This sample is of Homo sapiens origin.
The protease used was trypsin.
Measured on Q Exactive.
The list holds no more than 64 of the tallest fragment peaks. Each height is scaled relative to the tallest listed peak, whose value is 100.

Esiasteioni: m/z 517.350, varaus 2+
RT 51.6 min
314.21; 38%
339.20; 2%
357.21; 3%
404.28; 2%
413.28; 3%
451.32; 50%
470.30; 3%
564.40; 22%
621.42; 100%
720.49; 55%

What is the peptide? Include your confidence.
SLIVGLK(+304.21)
Certainty: 98%

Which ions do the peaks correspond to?
y1 +K(+304.21) = 451.32; y2 +L = 564.40; y3 +G = 621.42; y4 +V = 720.49; b3 +SLI = 314.21; b4 +V = 413.28; b5 +G = 470.30

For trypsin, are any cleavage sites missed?
None were missed.

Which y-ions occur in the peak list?
y1, y2, y3 and y4.